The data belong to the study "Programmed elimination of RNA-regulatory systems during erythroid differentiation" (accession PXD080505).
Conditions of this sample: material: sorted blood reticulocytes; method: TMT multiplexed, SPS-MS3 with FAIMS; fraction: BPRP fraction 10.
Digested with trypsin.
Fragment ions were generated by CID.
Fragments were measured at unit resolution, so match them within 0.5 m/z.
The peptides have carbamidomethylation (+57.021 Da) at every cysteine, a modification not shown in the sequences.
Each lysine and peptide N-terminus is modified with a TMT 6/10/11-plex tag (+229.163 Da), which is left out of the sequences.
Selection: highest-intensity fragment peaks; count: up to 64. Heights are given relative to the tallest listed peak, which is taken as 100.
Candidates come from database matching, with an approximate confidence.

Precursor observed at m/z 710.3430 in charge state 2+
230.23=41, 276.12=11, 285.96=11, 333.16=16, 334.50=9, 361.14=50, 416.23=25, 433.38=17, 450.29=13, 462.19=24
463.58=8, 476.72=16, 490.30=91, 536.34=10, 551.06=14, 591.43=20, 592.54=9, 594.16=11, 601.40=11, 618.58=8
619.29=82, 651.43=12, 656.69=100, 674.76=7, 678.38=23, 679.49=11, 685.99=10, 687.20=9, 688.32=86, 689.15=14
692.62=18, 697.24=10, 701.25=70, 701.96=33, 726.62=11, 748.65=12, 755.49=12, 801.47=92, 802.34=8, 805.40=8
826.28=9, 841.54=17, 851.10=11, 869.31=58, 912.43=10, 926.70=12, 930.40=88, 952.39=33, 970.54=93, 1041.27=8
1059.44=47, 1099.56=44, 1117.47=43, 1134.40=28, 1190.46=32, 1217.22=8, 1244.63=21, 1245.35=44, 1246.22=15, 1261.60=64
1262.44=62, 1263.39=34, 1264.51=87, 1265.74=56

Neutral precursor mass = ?
Evaluating 2 × (m/z − 1.00728) gives 1418.671 Da.

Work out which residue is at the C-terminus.
Arginine, symbol R.

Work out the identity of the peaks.
y3 at 450.29, y4++ at 276.12, y6 at 801.47, y7 at 930.40, y8 at 1059.44, b1 at 361.14, b2 at 490.30, b3 at 619.29, b5 at 869.31, b6 at 970.54, b7 at 1117.47, y7-H2O at 912.43, b3-H2O at 601.40, b4-H2O at 688.32, b6-H2O at 952.39, a1 at 333.16, a2 at 462.19, p-H2O++ at 701.25, b4-H2O 13C at 689.15, y6 13C at 802.34

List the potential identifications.
MEESYTFQR
P(correct): 99%
Other contenders: none in contention

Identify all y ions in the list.
y3, y4, y6, y7 and y8.

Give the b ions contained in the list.
b1, b2, b3, b5, b6 and b7.

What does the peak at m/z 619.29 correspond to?
m/z 619.29 is b3: the first 3 residues (MEE), charge 1+.

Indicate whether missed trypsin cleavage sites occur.
Missed sites: 0.